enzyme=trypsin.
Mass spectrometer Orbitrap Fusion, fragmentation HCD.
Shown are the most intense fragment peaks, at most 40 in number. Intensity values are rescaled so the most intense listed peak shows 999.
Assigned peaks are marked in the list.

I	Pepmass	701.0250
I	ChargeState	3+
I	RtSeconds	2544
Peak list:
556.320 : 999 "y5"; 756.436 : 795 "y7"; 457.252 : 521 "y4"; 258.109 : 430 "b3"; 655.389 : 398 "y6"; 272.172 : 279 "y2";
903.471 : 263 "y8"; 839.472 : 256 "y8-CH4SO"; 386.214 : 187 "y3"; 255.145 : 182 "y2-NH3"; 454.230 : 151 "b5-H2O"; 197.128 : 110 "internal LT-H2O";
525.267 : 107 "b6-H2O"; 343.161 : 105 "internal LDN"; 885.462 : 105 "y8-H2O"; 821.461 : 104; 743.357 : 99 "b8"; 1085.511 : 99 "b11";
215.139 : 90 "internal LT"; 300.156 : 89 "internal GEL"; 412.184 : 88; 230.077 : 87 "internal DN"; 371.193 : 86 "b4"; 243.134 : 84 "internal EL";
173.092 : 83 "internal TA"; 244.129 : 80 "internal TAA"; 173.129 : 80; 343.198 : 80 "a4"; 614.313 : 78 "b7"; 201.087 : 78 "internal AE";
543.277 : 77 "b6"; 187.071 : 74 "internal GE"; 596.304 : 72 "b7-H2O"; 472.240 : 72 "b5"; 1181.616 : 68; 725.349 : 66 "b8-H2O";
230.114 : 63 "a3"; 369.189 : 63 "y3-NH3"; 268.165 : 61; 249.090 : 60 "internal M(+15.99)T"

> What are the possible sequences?
1. AGELTAAELDNLM(+15.99)TVVANPR, confident

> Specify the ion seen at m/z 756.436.
For m/z 756.436, the assignment is y7: the last 7 residues (TVVANPR), charge 1+.

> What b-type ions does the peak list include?
b3, b4, b5, b6, b7, b8 and b11.